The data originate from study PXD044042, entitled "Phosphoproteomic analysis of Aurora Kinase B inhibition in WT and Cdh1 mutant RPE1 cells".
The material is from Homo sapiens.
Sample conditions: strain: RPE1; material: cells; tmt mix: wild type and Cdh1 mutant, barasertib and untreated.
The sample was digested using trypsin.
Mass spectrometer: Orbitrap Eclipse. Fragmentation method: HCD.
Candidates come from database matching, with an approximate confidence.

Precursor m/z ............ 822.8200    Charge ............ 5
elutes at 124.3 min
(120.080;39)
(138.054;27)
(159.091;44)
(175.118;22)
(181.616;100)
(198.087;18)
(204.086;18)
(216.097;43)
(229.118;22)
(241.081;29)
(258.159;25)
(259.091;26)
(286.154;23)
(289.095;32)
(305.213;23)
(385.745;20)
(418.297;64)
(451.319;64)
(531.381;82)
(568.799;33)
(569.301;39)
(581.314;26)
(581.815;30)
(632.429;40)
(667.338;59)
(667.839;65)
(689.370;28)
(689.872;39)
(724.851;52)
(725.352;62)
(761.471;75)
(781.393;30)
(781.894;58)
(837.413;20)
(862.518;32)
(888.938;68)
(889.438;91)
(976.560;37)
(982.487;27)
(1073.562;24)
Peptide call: (+304.21)-LITETNC(+57.02)QLWVVEEQSVSQIDGDFEDYK(+304.21)R
P(correct): 90%
Other contenders: none close
Mods: a TMTpro tag on the N-terminus, carbamidomethylation on C7 and a TMTpro tag on K28
Elemental formula: C168[13C]14H283N41[15N]4O60S
Mass error: +2.1 ppm
Explained intensity: 71%
Bonds covered: 13 of 28
Stretches of unproven order: C7-V17, S18-Q19, G22-D23, F24-D26, Y27-K28
Assignments:
  120.08 F immonium
  159.09 W immonium
  175.12 y1+
  198.09 internal TN-H2O
  216.10 internal TN
  229.12 internal VE
  241.08 internal EE-H2O
  258.16 internal WV-CO
  259.09 internal EE
  286.15 internal WV
  289.10 internal C(+57.02)Q
  305.21 cleaved tag
  385.75 y3++
  418.30 b1+
  531.38 b2+
  581.31 y6++
  581.82 y6++ M+1
  632.43 b3+
  667.34 y8++
  667.84 y8++ M+1
  724.85 y9++
  725.35 y9++ M+1
  761.47 b4+
  781.39 y10++
  862.52 b5+
  888.94 y12++
  889.44 y12++ M+1
  976.56 b6+